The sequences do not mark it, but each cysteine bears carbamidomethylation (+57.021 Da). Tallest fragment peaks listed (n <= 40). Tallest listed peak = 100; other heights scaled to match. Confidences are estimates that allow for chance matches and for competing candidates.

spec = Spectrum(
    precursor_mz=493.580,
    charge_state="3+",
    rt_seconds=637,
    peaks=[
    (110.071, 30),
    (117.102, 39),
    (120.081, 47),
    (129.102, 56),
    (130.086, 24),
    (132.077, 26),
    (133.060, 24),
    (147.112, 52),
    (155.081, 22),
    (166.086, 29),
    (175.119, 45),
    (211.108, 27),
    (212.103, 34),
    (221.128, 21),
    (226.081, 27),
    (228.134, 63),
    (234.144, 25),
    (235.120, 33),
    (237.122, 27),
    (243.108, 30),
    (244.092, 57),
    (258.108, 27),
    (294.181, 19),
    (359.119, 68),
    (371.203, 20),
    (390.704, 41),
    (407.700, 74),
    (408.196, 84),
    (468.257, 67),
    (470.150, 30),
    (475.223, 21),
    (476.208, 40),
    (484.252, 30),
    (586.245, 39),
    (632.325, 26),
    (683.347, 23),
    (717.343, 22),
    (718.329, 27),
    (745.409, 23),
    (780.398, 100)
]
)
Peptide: VQDQDLPNTPHSK (confidence 0.99)
PTMs: none
Chemical formula: C62H99N19O23
Theoretical neutral mass: 1477.7161 Da
Bonds covered: 8 of 12
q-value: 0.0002
Protein: Desmocollin-1 (DSC1, Q08554)
Protein positions: 377-389
Stretches of unproven order: V1-Q2, D3-D5, N8-T9
Peaks accounted for:
ion	m/z
y7	780.398
int. DQD	359.119
y4	468.257
b2	228.134
y1-H2O	129.102
y1	147.112
y7²⁺	390.704
b5	586.245
immonium H	110.071
b2-NH3	211.108
y2	234.144
y1-NH3	130.086
y6	683.347
y3	371.203

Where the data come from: Organism: Homo sapiens. Sample details: strain: HEK293T; material: cell lysate; extract: anti-FLAG immunoprecipitate, 3×FLAG peptide eluate; time: 48 h after transfection. Enzyme used for proteolysis: trypsin. Instrument: Q Exactive HF; fragmentation: HCD.